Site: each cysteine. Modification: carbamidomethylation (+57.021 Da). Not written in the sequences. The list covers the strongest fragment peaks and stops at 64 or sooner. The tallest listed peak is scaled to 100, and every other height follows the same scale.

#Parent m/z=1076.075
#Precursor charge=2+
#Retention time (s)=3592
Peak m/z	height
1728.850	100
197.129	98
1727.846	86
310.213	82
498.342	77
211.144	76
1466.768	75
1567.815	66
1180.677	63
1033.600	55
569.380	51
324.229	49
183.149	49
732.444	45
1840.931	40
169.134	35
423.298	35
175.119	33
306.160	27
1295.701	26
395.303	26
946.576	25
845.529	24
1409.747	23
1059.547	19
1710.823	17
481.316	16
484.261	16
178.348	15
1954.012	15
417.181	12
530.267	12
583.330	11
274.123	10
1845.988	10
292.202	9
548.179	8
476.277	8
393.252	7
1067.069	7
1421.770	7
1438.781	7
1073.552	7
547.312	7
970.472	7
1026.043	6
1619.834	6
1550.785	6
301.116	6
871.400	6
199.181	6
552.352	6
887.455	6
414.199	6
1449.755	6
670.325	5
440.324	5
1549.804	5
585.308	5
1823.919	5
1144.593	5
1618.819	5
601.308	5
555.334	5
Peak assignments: 175.119 [y(1)] | 498.342 [y(4)] | 569.380 [y(5)] | 732.444 [y(6)] | 845.529 [y(7)] | 946.576 [y(8)] | 1033.600 [y(9)] | 1180.677 [y(10)] | 1295.701 [y(11)] | 1409.747 [y(12)] | 1466.768 [y(13)] | 1567.815 [y(14)] | 1727.846 [y(15)] | 1840.931 [y(16)] | 1954.012 [y(17)] | 1026.043 [y(18)++] | 197.129 [b(2)] | 310.213 [b(3)] | 423.298 [b(4)] | 583.330 [b(5)] | 970.472 [b(9)] | 481.316 [y(4)-NH3] | 552.352 [y(5)-NH3] | 1449.755 [y(13)-NH3] | 1549.804 [y(14)-H2O] | 1550.785 [y(14)-NH3] | 1710.823 [y(15)-NH3] | 1823.919 [y(16)-NH3] | 292.202 [b(3)-H2O] | 169.134 [a(2)] | 395.303 [a(4)] | 555.334 [a(5)] | 1067.069 [prec-NH3++] | 183.149 [PI-CO internal] | 211.144 [PI internal] | 274.123 [IC internal] | 324.229 [PII internal] | 484.261 [PIIC internal] | 585.308 [PIICT internal] | 1728.850 [y(15) 13C]
Call: VPIICTGNDFSTLYAPLIR with an M+1 precursor
Assignment confidence: 0.90
Order not shown by the fragments: P16-I18

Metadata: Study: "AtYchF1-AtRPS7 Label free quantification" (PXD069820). The sample is from Arabidopsis thaliana. Conditions of this sample: material: whole seedlings; time: 11 days old. The proteins underwent trypsin digestion. Data were collected with HCD fragmentation on Orbitrap Fusion Lumos.